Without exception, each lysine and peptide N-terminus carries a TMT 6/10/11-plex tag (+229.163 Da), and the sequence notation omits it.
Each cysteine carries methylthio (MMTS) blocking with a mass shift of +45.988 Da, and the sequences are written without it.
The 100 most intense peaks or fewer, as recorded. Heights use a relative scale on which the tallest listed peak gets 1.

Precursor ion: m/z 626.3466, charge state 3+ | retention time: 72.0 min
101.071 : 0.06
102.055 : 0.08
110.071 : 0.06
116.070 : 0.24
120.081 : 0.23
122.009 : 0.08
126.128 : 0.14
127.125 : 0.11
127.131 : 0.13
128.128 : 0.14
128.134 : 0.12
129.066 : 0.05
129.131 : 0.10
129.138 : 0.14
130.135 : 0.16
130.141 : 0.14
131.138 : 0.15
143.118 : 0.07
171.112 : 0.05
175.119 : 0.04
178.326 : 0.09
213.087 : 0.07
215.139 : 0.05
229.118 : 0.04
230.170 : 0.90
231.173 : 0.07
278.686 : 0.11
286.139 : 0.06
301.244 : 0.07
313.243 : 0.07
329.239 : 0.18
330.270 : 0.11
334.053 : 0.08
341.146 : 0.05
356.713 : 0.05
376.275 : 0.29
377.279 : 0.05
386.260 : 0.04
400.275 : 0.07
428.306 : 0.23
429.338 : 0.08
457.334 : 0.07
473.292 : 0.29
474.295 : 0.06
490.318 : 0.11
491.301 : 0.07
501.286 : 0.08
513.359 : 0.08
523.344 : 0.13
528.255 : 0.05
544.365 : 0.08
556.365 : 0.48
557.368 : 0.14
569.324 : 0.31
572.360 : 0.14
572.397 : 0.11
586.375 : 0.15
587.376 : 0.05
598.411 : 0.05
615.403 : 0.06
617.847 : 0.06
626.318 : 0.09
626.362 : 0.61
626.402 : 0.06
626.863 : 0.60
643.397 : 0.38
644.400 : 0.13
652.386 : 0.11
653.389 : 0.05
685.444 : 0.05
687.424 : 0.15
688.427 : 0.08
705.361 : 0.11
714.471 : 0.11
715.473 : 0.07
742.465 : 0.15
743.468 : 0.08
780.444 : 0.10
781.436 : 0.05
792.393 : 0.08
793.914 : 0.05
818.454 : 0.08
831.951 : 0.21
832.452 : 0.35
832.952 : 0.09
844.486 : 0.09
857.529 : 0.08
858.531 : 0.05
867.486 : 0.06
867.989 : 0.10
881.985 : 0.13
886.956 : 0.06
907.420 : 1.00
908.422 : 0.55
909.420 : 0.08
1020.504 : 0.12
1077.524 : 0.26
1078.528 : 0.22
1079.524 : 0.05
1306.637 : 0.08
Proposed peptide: VVQCSDLGLDKVP
Conf.: very strong, 99%
PTMs: only the fixed ones | Explained intensity: 58% | Cleavages seen: 12 of 12 | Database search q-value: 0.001 | Organism: Mus musculus | Precursor neutral mass: 1876.018 Da | Order not fixed by the main ion series: none
Annotation: 101.071 [imm. Q] | 116.070 [y1] | 126.128 [tag reporter] | 127.125 [tag reporter] | 127.131 [tag reporter] | 128.128 [tag reporter] | 128.134 [tag reporter] | 129.131 [tag reporter] | 129.138 [tag reporter] | 130.135 [tag reporter] | 130.141 [tag reporter] | 131.138 [tag reporter] | 215.139 [y2] | 230.170 [intact tag] | 231.173 [intact tag M+1] | 286.139 [DLG internal] | 301.244 [a1] | 329.239 [b1] | 428.306 [b2] | 556.365 [b3] | 557.368 [b3 M+1] | 572.360 [DKV internal] | 572.397 [y3] | 586.375 [LDK internal] | 587.376 [LDK internal M+1] | 643.397 [GLDK internal] | 644.400 [GLDK internal M+1] | 685.444 [LDKV internal] | 687.424 [y4] | 688.427 [y4 M+1] | 705.361 [b4] | 792.393 [b5] | 831.951 [b11²⁺] | 832.452 [b11²⁺ M+1] | 832.952 [b11²⁺ M+2] | 857.529 [y6] | 858.531 [y6 M+1] | 907.420 [b6] | 908.422 [b6 M+1] | 909.420 [b6 M+2] | 1020.504 [b7] | 1077.524 [b8] | 1078.528 [b8 M+1] | 1079.524 [b8 M+2]

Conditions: The material is from Mus musculus. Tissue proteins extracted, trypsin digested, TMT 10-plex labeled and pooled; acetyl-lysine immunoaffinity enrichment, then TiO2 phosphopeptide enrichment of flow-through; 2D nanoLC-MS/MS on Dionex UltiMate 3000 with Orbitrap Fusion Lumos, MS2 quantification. Conditions of this sample: strain: C57BL/6J; material: quadriceps muscle; extract: TiO2 phosphopeptide enrichment (acetyl-lysine flow-through); sex: female; mixed groups: young, aged, aged + Corylin, pooled reference. Digestion protease: trypsin. The data come from Orbitrap Fusion Lumos.